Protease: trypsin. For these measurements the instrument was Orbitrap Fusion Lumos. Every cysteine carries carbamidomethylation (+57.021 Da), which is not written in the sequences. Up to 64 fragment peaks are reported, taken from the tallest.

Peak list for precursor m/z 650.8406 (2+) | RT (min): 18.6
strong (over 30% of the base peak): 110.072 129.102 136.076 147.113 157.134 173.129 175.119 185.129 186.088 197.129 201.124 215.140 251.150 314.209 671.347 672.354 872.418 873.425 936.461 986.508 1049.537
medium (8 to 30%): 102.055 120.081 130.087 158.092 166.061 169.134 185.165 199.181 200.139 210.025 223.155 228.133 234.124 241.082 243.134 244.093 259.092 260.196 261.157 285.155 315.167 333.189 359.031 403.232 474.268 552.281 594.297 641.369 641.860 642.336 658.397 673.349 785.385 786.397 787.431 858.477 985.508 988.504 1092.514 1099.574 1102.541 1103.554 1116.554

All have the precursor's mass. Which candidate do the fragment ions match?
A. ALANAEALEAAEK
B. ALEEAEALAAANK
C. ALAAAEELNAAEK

Choice B (ALEEAEALAAANK). Matches among the b and y ions: 3 for A, 9 for B and 3 for C.

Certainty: 0.99
Ions assigned: y1-H2O (129.102); a2 (157.134); b2 (185.129); y1 (147.113); y9 (858.477); y1-NH3 (130.087); y8 (787.431); y7 (658.397); y11 (1116.554); y7-NH3 (641.369); y5 (474.268); E immonium (102.055); prec-NH3 2+ (642.336); y2 (261.157); y4 (403.232); y3-NH3 (315.167)